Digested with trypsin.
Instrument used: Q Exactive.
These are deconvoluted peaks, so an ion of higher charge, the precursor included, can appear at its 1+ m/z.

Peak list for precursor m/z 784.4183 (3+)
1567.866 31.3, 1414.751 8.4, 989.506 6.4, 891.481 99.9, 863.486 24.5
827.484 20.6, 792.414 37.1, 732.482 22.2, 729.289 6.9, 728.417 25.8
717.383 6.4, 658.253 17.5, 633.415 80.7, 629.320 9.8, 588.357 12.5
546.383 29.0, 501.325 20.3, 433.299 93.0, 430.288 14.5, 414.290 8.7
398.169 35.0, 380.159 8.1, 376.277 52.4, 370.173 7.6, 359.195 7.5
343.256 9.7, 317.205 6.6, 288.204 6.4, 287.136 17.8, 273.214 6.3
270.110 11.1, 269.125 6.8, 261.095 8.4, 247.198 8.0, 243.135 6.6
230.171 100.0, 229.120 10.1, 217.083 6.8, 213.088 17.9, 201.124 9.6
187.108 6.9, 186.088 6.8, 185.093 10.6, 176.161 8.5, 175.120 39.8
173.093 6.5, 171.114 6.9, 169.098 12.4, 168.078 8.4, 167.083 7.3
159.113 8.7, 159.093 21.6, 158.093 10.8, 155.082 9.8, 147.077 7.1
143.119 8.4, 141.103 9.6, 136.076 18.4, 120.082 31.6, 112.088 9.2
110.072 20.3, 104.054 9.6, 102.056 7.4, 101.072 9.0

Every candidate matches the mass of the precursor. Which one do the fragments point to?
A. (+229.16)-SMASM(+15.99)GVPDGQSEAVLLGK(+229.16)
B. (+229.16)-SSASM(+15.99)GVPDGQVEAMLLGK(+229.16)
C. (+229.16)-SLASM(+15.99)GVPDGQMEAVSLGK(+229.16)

Answer: C ((+229.16)-SLASM(+15.99)GVPDGQMEAVSLGK(+229.16)).

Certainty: 99%
Ion assignments: 101.072 (immonium Q), 102.056 (immonium E), 104.054 (immonium M), 230.171 (intact tag), 270.110 (internal PDG), 317.205 (b1), 376.277 (y1), 398.169 (internal PDGQ), 430.288 (b2), 433.299 (y2), 501.325 (b3), 546.383 (y3), 588.357 (b4), 633.415 (y4), 658.253 (internal PDGQME), 717.383 (b5-H2O), 728.417 (b6-CH4SO), 732.482 (y5), 792.414 (b6), 827.484 (b7-CH4SO), 863.486 (a7), 891.481 (b7)